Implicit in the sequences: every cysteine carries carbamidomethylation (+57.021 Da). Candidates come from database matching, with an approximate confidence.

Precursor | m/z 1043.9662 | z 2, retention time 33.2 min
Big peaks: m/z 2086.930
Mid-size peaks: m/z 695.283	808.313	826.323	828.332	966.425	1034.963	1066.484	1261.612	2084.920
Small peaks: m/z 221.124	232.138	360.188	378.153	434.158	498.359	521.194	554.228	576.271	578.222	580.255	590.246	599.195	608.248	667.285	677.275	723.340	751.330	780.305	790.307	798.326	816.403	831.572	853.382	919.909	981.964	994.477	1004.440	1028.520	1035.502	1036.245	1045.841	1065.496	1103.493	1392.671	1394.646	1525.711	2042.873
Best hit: TFEETSMPVVNEFESQGR, 0.99
Modifications: none
Elemental formula: C89H135N23O33S
Bonds covered: 9 of 17
Organism: Periconia digitata
Peak assignments: 232.14 [y2]; 576.27 [y5]; 723.34 [y6]; 966.43 [y8]; 1065.50 [y9]; 1261.61 [y11]; 1392.67 [y12]; 919.91 [y16^2]; 608.25 [b5]; 695.28 [b6]; 826.32 [b7]; 590.25 [b5-H2O]; 677.28 [b6-H2O]; 808.31 [b7-H2O]; 1004.44 [b9-H2O]; 1103.49 [b10-H2O]; 580.26 [a5]; 798.33 [a7]; 1034.96 [prec-H2O^2]; 2086.93 [prec]

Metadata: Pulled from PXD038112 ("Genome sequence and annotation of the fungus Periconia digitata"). Species: Periconia digitata. Recorded for this sample: strain: Y3 (CNCM I-4278); material: mycelium. The proteins were cleaved with trypsin. The experiment used timsTOF Pro as its mass spectrometer.